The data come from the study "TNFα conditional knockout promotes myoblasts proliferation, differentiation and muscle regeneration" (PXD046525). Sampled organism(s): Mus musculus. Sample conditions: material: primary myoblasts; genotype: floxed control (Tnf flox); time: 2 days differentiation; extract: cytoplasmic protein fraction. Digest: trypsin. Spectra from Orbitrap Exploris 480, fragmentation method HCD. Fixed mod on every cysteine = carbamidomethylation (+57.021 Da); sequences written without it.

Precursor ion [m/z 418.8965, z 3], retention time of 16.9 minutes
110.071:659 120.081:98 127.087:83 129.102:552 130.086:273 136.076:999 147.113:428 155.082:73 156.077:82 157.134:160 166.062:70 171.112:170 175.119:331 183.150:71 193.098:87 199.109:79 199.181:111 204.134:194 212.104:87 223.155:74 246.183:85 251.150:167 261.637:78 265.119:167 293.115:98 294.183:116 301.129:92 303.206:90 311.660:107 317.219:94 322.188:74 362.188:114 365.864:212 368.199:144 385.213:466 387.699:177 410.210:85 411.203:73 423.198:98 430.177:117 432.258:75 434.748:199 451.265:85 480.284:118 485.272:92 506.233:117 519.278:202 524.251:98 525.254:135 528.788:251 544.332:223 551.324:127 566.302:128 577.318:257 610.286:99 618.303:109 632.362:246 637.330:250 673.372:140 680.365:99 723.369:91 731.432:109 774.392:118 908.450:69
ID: TPSTHVLSEGVK (almost certain, 99%)
Formula: C54H91N15O19
Cleavages seen: 10 of 11
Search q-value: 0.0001
Observed mass: 1253.668 Da
Order not shown by the fragments: S8-E9
Marked peaks: 110.071 [immonium H], 129.102 [y1-H2O], 130.086 [y1-NH3], 147.113 [y1], 171.112 [a2], 199.109 [b2], 246.183 [y2], 303.206 [y3], 385.213 [y11+++], 423.198 [internal-PSTH], 434.748 [y8++], 451.265 [internal-THVL], 485.272 [y9++], 506.233 [b5-H2O], 519.278 [y5], 524.251 [b5], 528.788 [y10++], 577.318 [y11++], 632.362 [y6], 731.432 [y7]